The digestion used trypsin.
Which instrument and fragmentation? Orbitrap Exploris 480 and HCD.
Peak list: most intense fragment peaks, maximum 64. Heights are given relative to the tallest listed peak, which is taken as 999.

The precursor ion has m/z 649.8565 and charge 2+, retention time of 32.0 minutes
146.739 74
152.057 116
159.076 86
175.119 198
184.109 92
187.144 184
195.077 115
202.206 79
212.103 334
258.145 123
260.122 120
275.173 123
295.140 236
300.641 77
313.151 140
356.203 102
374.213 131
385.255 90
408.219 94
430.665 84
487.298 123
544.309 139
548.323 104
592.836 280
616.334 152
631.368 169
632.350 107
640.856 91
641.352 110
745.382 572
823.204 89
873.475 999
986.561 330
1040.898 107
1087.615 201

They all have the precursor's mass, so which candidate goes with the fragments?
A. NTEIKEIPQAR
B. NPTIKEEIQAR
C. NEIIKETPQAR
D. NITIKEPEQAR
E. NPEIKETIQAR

B, which is NPTIKEEIQAR. Compare the matched b and y ions: 3 for A, 12 for B, 3 for C, 3 for D and 7 for E.

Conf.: confident, 99%
Fragment assignments: y1 (175.119); a2 (184.109); b2-NH3 (195.077); b2 (212.103); int(KE) (258.145); b3-H2O (295.140); b3 (313.151); y3-H2O (356.203); y3 (374.213); b4-H2O (408.219); y4 (487.298); y9 2+ (544.309); y10 2+ (592.836); y5 (616.334); prec-H2O 2+ (640.856); prec-H2O 2+ 13C (641.352); y6 (745.382); y7 (873.475); y8 (986.561); y9 (1087.615)